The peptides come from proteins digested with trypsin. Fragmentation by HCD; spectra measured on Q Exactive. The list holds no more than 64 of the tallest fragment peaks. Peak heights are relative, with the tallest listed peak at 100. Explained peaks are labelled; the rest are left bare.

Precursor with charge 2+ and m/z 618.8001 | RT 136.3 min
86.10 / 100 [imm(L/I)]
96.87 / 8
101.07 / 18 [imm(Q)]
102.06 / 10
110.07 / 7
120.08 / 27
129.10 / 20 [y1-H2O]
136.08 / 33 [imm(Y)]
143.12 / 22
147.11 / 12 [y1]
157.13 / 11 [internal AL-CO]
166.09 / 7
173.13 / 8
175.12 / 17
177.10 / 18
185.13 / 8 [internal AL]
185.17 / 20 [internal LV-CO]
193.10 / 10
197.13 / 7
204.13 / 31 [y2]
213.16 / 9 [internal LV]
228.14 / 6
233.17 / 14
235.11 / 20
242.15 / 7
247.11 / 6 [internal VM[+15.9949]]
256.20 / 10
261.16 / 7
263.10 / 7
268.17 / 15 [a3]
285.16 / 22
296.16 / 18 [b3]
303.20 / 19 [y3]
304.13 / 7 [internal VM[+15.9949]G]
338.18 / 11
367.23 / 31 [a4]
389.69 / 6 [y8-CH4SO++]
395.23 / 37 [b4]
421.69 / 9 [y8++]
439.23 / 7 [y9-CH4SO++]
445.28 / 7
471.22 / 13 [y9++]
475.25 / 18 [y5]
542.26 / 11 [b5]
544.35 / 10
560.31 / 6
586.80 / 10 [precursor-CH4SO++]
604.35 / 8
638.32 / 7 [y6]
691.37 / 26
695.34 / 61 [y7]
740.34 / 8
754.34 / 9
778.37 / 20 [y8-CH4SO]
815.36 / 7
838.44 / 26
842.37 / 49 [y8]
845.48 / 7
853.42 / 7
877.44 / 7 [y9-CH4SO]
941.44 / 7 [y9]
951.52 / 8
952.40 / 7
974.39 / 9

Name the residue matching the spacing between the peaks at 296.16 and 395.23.
Here the gap is 99.07, a match for valine (V) with its residue mass of 99.07.

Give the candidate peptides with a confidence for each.
[-17.0265]-QALVM[+15.9949]GYGDVGK (prob. 99%)

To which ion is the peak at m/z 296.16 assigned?
m/z 296.16 is b3: the first 3 residues (QAL), charge 1+.

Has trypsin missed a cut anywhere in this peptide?
There are none.

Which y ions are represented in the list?
y1, y2, y3, y5, y6, y7, y8 and y9.

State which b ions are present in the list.
b3, b4 and b5.